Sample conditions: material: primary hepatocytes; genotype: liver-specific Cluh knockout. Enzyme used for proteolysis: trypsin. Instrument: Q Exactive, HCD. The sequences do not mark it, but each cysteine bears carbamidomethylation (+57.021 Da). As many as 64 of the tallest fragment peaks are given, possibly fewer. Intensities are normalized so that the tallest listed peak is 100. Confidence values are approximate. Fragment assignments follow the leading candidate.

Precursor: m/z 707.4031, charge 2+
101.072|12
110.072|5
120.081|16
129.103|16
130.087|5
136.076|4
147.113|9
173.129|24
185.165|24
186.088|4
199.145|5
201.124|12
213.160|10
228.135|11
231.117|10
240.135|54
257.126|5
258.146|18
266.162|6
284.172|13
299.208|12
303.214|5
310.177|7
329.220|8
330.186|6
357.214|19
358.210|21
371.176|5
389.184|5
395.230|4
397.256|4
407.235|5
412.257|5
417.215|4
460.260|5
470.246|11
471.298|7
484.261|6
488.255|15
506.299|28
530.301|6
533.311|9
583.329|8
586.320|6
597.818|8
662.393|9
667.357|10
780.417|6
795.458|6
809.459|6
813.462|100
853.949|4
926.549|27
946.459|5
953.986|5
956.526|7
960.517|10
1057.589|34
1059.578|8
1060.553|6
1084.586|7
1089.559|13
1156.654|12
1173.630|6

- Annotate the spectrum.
  y1 147.113, y2 284.172, y3 397.256, y7 813.462, y7++ 407.235, y8 926.549, y9 1057.589, y10 1156.654, b3 258.146, b4 357.214, b5 488.255, y1-H2O 129.103, y1-NH3 130.087, y2-H2O 266.162, y7-H2O 795.458, b3-H2O 240.135, b5-H2O 470.246, b6-H2O 583.329, a4 329.220, a5 460.260, internal VV 199.145, internal VM 231.117, internal VVM 330.186, internal PTFA 417.215, internal PTFAL 530.301, internal PTFALH 667.357, immonium H 110.072, immonium F 120.081

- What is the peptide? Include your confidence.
  GTVVMIPTFALHK
Confidence: 99%
Lower-ranked matches: -
Likely interfering peptide: TVQGAFFGVPVYK (2+, m/z 706.88): b2 201.124, y2 310.177, y4 506.299, y6 662.393, y7 809.459, y8 956.526, y10 1084.586